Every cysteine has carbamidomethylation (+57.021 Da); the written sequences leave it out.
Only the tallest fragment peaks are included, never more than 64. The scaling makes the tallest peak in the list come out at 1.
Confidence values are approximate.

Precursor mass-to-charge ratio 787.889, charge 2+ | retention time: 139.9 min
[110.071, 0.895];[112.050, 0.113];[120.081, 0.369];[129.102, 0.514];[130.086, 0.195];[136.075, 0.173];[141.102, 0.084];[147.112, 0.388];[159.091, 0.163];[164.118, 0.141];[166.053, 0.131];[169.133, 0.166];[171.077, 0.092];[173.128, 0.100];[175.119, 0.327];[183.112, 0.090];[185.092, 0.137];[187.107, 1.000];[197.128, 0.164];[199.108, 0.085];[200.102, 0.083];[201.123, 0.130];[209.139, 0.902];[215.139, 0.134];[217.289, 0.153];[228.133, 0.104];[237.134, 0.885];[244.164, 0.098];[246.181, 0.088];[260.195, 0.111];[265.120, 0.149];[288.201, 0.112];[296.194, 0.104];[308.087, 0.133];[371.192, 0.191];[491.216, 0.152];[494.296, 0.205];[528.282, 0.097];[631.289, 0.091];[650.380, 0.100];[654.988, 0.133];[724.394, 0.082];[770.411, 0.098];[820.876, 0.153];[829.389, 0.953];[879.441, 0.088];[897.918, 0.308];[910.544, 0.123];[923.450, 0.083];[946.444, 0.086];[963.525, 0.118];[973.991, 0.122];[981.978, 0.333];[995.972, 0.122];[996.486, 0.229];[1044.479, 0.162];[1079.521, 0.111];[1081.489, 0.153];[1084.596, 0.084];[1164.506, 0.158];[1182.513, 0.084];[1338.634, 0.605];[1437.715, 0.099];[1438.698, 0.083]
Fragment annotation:
y1 +K	147.112
y2 +V	246.181
y4 +TF	494.296
y6 +GV	650.380
y12	1338.634
y13 +V	1437.715
b2 +HV	237.134
b10	1081.489
b11 +T	1182.513
y1-H2O	129.102
y1-NH3	130.086
b11-H2O	1164.506
a2	209.139
imm(H)	110.071
imm(F)	120.081
Candidate: HVSLDDEEGVTFVK (confidence 99%)
Elemental formula: C69H107N17O25
Intensity explained: 41%
Cleavages seen: 7 of 13
Species: Danio rerio
Stretches of unproven order: S3-E8, G9-V10

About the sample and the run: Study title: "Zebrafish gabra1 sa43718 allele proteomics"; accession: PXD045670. The sample derives from Danio rerio. Conditions of this sample: material: whole brain homogenate. The enzyme used for digestion was trypsin. Data acquired on Q Exactive.